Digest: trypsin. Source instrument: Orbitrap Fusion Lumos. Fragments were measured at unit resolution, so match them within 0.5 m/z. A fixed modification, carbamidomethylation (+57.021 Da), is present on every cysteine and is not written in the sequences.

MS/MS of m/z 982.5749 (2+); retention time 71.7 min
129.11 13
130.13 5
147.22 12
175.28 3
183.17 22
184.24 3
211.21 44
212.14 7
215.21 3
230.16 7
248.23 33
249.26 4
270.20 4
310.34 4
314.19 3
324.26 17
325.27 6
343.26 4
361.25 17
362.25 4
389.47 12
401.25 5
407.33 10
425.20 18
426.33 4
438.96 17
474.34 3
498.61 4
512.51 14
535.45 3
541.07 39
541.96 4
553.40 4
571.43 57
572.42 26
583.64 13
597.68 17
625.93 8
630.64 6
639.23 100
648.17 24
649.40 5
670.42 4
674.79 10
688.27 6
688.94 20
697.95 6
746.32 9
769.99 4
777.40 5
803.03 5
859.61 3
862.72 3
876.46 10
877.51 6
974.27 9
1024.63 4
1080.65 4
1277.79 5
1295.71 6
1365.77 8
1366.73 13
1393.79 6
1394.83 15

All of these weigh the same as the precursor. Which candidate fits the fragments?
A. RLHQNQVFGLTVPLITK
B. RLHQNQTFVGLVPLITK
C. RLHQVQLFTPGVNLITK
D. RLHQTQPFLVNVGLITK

A
Totals of matched b and y ions: 19 for A, 14 for B, 11 for C and 9 for D.

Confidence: very strong
Ions assigned: y1 (147.22); y2 (248.23); y3 (361.25); y4 (474.34); y5 (571.43); y6 (670.42); b2 (270.20); b3 (407.33); b4 (535.45); b6 (777.40); b7 (876.46); b8^2 (512.51); b9 (1080.65); b9^2 (541.07); b10^2 (597.68); b11^2 (648.17); b12 (1393.79); y2-H2O (230.16); y3-H2O (343.26); y5-H2O (553.40); b7-NH3 (859.61); b11-NH3 (1277.79); y1-H2O or a1 (129.11); y3+i (362.25); y5+i (572.42); b7+i (877.51)